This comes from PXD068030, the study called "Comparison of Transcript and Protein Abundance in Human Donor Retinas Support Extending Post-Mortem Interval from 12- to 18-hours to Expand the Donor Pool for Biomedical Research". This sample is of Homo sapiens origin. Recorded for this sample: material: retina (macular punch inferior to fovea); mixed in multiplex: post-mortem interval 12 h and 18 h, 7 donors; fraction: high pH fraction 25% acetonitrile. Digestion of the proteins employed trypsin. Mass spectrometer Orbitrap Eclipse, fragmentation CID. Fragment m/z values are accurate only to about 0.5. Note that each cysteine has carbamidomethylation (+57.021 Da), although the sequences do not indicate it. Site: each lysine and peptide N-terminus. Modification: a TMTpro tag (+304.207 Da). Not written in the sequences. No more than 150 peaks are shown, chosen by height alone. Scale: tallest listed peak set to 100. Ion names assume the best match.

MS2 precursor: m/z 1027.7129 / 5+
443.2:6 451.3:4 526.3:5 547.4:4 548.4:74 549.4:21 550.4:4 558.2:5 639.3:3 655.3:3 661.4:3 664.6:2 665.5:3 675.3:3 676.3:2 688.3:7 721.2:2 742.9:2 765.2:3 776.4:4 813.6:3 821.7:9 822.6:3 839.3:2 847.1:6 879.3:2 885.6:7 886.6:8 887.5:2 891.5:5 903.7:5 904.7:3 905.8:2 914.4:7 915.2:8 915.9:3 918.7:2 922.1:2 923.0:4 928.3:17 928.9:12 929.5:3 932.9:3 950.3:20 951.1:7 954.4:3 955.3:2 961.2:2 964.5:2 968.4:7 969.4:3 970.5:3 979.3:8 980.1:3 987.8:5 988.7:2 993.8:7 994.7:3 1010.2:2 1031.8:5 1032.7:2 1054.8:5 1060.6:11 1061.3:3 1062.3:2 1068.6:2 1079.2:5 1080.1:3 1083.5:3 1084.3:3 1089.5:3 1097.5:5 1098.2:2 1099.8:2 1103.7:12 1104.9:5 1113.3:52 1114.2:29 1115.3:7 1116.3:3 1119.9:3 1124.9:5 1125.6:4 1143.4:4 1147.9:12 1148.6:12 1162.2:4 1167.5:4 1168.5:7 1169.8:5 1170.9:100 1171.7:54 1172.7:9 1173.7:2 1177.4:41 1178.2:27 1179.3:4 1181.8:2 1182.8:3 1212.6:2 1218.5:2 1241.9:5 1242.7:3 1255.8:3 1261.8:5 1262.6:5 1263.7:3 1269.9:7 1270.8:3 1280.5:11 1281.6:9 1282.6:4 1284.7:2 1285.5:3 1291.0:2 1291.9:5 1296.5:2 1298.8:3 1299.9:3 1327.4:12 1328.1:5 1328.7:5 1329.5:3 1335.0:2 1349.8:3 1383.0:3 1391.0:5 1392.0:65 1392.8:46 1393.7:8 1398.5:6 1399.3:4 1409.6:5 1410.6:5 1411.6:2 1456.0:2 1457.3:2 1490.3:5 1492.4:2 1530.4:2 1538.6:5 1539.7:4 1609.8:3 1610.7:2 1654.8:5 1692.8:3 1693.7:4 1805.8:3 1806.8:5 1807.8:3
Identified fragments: 451.3 = y(1) | 548.4 = y(2) | 661.4 = y(3) | 776.4 = y(4) | 891.5 = y(5) | 1177.4 = y(18)++ | 1060.6 = b(7) | 821.7 = b(12)++ | 950.3 = b(14)++ | 1113.3 = b(16)++ | 1170.9 = b(17)++ | 1327.4 = b(20)++ | 1392.0 = b(21)++ | 1103.7 = a(8) | 549.4 = y(2) isotope
Match: ITVEEALAHPYLEQYYDPTDEPVAEEPFTFAMELDDLPK
Conf.: confident, 99%
Mods: only the fixed ones
Calculated monoisotopic mass: 5133.5230 Da
Precursor error: +1.0 ppm
Matched intensity: 38%
Bonds covered: 12 of 38
Protein: Mitogen-activated protein kinase 3 (MAPK3, P27361)
Location: 319-357
Protein's organism: Homo sapiens